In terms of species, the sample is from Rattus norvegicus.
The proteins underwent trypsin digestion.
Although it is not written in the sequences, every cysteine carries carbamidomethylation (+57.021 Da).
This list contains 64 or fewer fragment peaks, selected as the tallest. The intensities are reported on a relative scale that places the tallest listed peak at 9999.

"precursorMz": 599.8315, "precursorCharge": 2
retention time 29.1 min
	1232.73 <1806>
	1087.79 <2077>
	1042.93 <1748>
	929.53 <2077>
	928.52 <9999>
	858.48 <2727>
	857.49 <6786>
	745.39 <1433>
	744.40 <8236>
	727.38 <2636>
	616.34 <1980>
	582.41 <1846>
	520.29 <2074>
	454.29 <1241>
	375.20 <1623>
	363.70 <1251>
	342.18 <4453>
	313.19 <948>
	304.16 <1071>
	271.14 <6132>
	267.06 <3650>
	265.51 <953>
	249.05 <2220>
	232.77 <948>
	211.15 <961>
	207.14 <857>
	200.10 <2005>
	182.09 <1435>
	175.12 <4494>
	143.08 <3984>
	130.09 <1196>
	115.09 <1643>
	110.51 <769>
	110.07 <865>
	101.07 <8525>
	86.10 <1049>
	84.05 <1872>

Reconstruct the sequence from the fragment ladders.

Precursor neutral mass is 1197.648 Da (m/z 599.8315, charge state 2+).

The y-ion series, read from the C-terminus, with a start of 19.018 (water plus a proton):
y1 175.12: +156.10 = R
y2 304.16: +129.04 = E
y3 375.20: +71.04 = A
y5 616.34: +241.14 = tentatively L/I + Q, order unknown
y6 744.40: +128.06 = Q
y7 857.49: +113.09 = L/I
y8 928.52: +71.03 = A
The whole peptide (MH+) lies 270.14 above the last y ion, matching tentatively N + R, order unknown

For the b series, read from the N-terminus and start from a proton (1.007):
b2 143.08: +142.07 = possibly A + A
b3 271.14: +128.06 = Q
b4 342.18: +71.04 = A

These singly charged ions give only part of the sequence: <142.07>QALQ<241.14>AER. Leu and Ile weigh the same, so both are written L.

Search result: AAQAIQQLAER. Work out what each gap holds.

AA weighs 142.074, for the gap of 142.07.
QL weighs 241.143, for the gap of 241.14.
Calculated mass 1197.647 Da; observed 1197.648 Da.

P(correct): 99%
Annotated peaks: y1 at 175.12, y2 at 304.16, y3 at 375.20, y5 at 616.34, y6 at 744.40, y7 at 857.49, y8 at 928.52, b2 at 143.08, b3 at 271.14, b4 at 342.18, y6-NH3 at 727.38, y6-H2O²⁺ at 363.70, a2 at 115.09, int AQ at 200.10, int QAI at 313.19, Imm-E-H2O at 84.05, Imm-L/I at 86.10, Imm-Q at 101.07